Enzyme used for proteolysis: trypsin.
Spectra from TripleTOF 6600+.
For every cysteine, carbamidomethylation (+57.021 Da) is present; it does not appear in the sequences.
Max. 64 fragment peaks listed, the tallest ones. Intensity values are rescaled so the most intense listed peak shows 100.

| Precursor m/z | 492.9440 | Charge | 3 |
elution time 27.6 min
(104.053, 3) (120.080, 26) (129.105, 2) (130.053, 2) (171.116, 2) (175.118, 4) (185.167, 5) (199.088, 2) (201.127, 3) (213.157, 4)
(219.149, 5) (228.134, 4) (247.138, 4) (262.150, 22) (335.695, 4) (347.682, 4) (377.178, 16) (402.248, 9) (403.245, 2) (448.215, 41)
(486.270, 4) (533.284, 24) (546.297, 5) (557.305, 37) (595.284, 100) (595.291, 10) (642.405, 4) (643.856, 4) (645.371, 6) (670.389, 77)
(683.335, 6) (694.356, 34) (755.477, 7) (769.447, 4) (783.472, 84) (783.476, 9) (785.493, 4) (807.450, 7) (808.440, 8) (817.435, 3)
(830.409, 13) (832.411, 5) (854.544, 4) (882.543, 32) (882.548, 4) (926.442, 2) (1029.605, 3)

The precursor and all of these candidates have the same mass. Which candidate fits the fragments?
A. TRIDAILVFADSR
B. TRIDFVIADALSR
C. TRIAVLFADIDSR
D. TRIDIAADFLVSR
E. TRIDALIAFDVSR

Option A: TRIDAILVFADSR.

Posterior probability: 0.99
Interpreted peaks: 595.284 = y5, 783.472 = b7, 670.389 = b6, 448.215 = y4, 557.305 = b5, 694.356 = y6, 882.543 = b8, 120.080 = imm F, 262.150 = y2, 377.178 = y3, 755.477 = a7, 807.450 = y7, 347.682 = y6^2+, 486.270 = b4, 854.544 = a8, 175.118 = y1, 335.695 = b6^2+, 1029.605 = b9